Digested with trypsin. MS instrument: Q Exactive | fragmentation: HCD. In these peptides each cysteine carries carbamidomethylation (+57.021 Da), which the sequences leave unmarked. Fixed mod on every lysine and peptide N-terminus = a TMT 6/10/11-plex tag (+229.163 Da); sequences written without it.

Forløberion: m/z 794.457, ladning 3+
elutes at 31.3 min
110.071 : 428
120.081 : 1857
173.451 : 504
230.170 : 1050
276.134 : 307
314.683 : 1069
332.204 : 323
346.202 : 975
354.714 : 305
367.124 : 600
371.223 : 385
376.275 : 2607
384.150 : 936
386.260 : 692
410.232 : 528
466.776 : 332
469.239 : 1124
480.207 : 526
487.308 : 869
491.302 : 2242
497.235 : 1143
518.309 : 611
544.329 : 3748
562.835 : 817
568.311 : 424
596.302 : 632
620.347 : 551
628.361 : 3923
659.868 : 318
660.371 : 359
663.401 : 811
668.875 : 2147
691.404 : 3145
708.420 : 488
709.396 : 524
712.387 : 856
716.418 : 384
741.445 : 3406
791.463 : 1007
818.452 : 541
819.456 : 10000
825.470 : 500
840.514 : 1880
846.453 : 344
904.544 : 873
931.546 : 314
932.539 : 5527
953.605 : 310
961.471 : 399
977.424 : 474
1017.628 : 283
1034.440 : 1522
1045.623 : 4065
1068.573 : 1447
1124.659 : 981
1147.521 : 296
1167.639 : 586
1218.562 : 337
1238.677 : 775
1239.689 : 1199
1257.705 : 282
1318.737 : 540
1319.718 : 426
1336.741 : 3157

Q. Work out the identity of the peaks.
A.
- 376.275: y1 +K
- 491.302: y2 +D
- 628.361: y3 +H
- 314.683: y3(2+)
- 741.445: y4 +L
- 371.223: y4(2+)
- 840.514: y5 +V
- 953.605: y6 +I
- 1124.659: y8 +GN
- 562.835: y8(2+)
- 1239.689: y9 +N(deam)
- 620.347: y9(2+)
- 1336.741: y10 +P
- 668.875: y10(2+)
- 386.260: b2 +GV
- 487.308: b3 +T
- 544.329: b4 +G
- 691.404: b5 +F
- 819.456: b6 +Q
- 932.539: b7 +I
- 1045.623: b8 +L
- 1257.705: b10 +PN(deam)
- 1318.737: y10-H2O
- 1319.718: y10-NH3
- 659.868: y10-H2O(2+)
- 716.418: y11-H2O(2+)
- 663.401: a5
- 791.463: a6
- 904.544: a7
- 1017.628: a8
- 276.134: internal FQ
- 384.150: internal PN(deam)GN
- 497.235: internal PN(deam)GNI
- 596.302: internal PN(deam)GNIV
- 110.071: H immonium
- 120.081: F immonium
- 230.170: intact tag
- 660.371: y10-H2O(2+) isotope

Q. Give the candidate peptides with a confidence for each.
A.
- GVTGFQILPN(deam)GNIVLHDK: 99%

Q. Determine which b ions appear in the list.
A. b2, b3, b4, b5, b6, b7, b8 and b10.